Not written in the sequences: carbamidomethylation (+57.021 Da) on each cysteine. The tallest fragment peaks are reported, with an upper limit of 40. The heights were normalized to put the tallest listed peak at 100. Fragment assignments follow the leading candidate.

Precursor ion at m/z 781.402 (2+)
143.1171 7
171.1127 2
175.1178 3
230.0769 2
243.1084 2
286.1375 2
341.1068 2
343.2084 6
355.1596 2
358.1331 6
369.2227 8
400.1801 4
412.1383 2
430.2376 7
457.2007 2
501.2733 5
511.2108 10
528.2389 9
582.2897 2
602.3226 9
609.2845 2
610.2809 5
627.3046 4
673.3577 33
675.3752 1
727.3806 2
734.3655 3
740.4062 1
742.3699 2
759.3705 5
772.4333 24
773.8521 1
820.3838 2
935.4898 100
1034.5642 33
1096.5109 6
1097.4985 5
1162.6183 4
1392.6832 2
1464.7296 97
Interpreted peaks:
* 935.4898 = y9
* 1034.5642 = y10
* 673.3577 = y7
* 772.4333 = y8
* 511.2108 = b5-17
* 528.2389 = b5
* 602.3226 = y6
* 430.2376 = y4
* 143.1171 = a2
* 358.1331 = int. DNQ
* 343.2084 = y3
* 610.2809 = b6-17
* 501.2733 = y5
* 627.3046 = b6
* 400.1801 = b4
* 1162.6183 = y11
* 175.1178 = y1
* 243.1084 = int. NQ
* 286.1375 = b3
* 171.1127 = b2
* 457.2007 = int. VDNQ
* 230.0769 = int. DN
Peptide matches:
  AVDNQVYVATASPAR [0.99]
Modifications: none
Molecular formula: C67H108N20O23
Calculated monoisotopic mass: 1560.7896 Da
Share of listed intensity explained: 66%
Cleavages seen: 12 of 14
Organism: Homo sapiens

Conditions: Organism of origin: Homo sapiens. The sample: material: kidney glomeruli (laser-microdissected, FFPE biopsy); clinical group: control (time zero kidney transplant). Protease: trypsin. The mass spectrometer was Q Exactive.